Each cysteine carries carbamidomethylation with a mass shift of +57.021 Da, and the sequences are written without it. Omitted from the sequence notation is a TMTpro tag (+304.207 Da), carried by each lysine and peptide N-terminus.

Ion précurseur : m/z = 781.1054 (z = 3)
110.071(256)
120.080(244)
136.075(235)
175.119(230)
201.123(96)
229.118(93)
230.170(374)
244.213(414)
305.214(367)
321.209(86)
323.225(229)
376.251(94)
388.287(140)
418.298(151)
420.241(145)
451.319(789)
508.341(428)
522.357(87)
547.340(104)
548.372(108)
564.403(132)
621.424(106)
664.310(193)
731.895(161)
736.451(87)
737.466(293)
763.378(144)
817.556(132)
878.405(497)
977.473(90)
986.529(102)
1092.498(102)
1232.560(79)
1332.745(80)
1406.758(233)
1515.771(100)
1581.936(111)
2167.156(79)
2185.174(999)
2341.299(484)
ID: GGSQVYIGNALEYVLK + a sodium ion in place of a proton (+21.982 Da) (site open) (0.40)
Observed mass: 2340.294 Da
Fragment ions: Y immonium (136.08) | intact tag (305.21) | y_1 (451.32) | y_2 (564.40) | y_9 (1332.75) | b_12 (1515.77) | parent (2341.30)

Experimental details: Source organism: Mus musculus. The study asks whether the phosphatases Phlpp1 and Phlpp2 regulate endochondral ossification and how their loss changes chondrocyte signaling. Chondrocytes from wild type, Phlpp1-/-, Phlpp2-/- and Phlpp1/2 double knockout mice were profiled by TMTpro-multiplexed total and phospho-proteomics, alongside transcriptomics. Experimental condition: material: chondrocytes; extract: total protein (unenriched); fraction: 01. Protein digestion was performed with trypsin. Spectra were acquired on Orbitrap Fusion Lumos.